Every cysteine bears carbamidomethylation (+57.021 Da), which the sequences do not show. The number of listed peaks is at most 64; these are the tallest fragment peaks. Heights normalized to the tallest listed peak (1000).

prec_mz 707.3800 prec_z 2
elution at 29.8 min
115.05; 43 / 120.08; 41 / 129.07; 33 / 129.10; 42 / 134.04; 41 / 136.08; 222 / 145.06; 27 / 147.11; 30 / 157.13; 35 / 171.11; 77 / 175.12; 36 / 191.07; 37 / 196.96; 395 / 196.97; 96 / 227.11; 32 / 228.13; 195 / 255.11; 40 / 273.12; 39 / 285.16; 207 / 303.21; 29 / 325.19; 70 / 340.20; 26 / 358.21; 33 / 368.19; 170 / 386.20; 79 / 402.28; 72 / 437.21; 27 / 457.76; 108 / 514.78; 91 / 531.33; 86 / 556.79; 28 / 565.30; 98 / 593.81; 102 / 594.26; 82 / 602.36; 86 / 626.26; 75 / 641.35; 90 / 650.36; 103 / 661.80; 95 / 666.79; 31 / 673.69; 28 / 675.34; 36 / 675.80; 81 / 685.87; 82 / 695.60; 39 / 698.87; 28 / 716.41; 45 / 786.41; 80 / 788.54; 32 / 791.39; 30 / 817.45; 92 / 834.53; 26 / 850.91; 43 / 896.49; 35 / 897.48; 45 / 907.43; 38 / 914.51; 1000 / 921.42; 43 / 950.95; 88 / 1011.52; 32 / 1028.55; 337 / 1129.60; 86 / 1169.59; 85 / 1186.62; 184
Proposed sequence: [Carbamyl]-ALGTNPTNAEVRK
Posterior probability: 99%
Formula: C58H100N20O21
Precursor mass error: +5.8 ppm
Explained intensity: 65%
From protein: Myosin light chain 1/3, skeletal muscle isoform (MYL1, P05976)
Position in protein: 81-93
Species: Homo sapiens
Measured neutral mass: 1412.745 Da
Residues whose order the peaks leave open: none
Ions assigned: 914.51 is y8, 1028.55 is y9, 285.16 is b3, 228.13 is b2, 1186.62 is y11, 368.19 is b4-H2O, 457.76 is y8²⁺, 650.36 is y12²⁺, 593.81 is y11²⁺, 565.30 is y10²⁺, 817.45 is y7, 514.78 is y9²⁺, 641.35 is y12-H2O²⁺, 602.36 is y5, 1129.60 is y10, 531.33 is y4, 1169.59 is y11-NH3, 386.20 is b4, 171.11 is internal LG, 402.28 is y3, 897.48 is y8-NH3, 716.41 is y6, 115.05 is b1, 129.10 is y1-H2O, 255.11 is internal GTN-H2O, 273.12 is internal GTN, 896.49 is y8-H2O, 358.21 is a4, 1011.52 is y9-NH3, 147.11 is y1, 303.21 is y2, 556.79 is y10-NH3²⁺, 698.87 is p-NH3²⁺

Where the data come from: The sample was sourced from Homo sapiens. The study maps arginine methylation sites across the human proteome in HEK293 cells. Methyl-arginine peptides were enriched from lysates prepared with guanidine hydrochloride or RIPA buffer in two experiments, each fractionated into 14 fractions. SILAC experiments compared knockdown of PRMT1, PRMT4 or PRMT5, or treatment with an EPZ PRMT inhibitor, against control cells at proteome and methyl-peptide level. Conditions of this sample: strain: HEK293; material: cells; fraction: 09. Digestion enzyme: trypsin. Fragmentation mode: HCD.